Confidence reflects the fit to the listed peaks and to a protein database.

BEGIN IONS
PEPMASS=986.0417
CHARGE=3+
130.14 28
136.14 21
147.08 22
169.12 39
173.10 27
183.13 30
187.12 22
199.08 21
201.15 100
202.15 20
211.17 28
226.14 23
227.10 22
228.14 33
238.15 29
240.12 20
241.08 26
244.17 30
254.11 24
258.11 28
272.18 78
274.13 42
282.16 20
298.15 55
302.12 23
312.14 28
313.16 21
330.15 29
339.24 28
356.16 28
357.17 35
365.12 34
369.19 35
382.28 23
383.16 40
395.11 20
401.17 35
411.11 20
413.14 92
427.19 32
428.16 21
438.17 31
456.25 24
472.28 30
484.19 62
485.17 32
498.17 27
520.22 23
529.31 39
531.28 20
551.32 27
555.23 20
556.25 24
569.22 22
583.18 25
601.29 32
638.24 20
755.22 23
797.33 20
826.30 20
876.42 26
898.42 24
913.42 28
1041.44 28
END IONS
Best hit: EAAEAEPAEPSS(+79.97)PAAEAEGASAS(+79.97)STSS(+79.97)PK
Probability correct: 60%
Lower-ranked matches: EAAEAEPAEPS(+79.97)SPAAEAEGASAS(+79.97)STSS(+79.97)PK (prob. 20%); EAAEAEPAEPSS(+79.97)PAAEAEGAS(+79.97)ASSTSS(+79.97)PK (prob. 5%)
Species: Mus musculus
Peak assignments (top candidate):
m/z 130.14: y1-17
m/z 147.08: y1
m/z 173.10: a2
m/z 183.13: b2-18
m/z 201.15: b2
m/z 244.17: y2
m/z 254.11: b3-18
m/z 272.18: b3
m/z 383.16: b4-18
m/z 401.17: b4
m/z 411.11: y3
m/z 427.19: y7^2
m/z 472.28: b5
m/z 498.17: y4
m/z 601.29: b6
m/z 826.30: y8-98
m/z 898.42: b9
m/z 913.42: y9-98
m/z 1041.44: y11-98

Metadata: The sample was obtained from Mus musculus. The spectra were recorded on Orbitrap Fusion Lumos. Low-resolution MS/MS; allow 0.5 m/z on fragment masses.